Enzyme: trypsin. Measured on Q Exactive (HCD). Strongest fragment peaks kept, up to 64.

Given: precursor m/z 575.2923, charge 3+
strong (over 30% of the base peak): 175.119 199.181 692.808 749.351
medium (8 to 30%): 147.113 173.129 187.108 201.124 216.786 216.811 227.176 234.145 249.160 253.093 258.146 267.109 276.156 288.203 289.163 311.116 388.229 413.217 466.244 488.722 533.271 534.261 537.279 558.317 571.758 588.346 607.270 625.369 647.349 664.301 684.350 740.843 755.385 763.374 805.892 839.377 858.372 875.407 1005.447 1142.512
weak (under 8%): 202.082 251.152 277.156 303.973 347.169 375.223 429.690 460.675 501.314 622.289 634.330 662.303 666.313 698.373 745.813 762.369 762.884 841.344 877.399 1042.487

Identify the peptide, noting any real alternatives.
IILGNAHENSEELER
Confidence: very strong

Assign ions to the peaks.
175.119 y(1); 199.181 a(2); 227.176 b(2); 571.758 y(9)++; 607.270 y(10)++; 664.301 y(11)++; 692.808 y(12)++; 740.843 y(13)-NH3++; 749.351 y(13)++; 762.369 y(6); 805.892 y(14)++; 1005.447 y(8); 1142.512 y(9)

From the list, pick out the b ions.
b2.

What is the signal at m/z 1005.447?
You are looking at y(8) at m/z 1005.447, which corresponds to the last 8 residues (ENSEELER), charge 1+.